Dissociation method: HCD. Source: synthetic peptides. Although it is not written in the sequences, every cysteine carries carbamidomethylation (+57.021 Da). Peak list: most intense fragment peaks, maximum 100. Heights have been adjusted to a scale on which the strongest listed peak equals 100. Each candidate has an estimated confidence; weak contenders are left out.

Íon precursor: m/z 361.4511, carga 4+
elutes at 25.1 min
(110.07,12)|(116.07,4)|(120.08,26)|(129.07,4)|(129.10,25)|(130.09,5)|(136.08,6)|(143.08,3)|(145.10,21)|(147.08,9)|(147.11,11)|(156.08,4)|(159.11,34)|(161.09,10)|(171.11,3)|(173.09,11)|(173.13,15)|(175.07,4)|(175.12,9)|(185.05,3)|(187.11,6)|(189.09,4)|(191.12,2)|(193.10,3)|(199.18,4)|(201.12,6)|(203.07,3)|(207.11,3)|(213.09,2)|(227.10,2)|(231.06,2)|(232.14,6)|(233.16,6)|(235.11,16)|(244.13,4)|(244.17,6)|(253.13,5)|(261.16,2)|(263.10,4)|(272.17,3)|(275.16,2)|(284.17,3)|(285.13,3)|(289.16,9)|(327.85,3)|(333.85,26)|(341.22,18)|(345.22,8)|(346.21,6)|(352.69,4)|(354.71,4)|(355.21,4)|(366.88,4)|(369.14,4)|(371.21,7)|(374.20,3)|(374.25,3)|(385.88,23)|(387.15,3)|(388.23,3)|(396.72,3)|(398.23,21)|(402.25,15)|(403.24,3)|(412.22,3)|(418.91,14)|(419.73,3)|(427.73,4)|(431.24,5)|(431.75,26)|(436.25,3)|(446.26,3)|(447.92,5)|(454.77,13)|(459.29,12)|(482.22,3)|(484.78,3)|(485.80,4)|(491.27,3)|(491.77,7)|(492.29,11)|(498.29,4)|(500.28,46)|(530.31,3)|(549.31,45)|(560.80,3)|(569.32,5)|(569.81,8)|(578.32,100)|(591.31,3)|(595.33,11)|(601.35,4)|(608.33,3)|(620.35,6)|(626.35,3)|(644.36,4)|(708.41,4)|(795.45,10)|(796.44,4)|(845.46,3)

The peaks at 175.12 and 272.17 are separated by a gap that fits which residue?
The peaks are 97.05 apart, matching proline (P) with residue mass 97.05.

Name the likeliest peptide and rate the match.
1. TSVGVHSFSRLPR: secure

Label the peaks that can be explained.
[(578.32, "y10(2+)"), (500.28, "y8(2+)"), (333.85, "y8(3+)"), (120.08, "immonium F"), (431.75, "y7(2+)"), (385.88, "y10(3+)"), (418.91, "y11(3+)"), (110.07, "immonium H"), (161.09, "a2"), (175.12, "y1"), (569.81, "y10-NH3(2+)"), (447.92, "y12(3+)"), (189.09, "b2"), (244.13, "int(SVG)"), (366.88, "y9(3+)"), (388.23, "y6(2+)"), (491.27, "y8-H2O(2+)"), (845.46, "y7-NH3"), (272.17, "y2")]

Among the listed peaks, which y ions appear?
y1, y2, y6, y7, y8, y9, y10, y11 and y12.

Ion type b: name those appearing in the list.
b2.

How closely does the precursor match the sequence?
theoretical_mz=361.4520; error=-2.6 ppm.

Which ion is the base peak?
You are looking at y10(2+) at m/z 578.32, which corresponds to the last 10 residues (GVHSFSRLPR), charge 2+.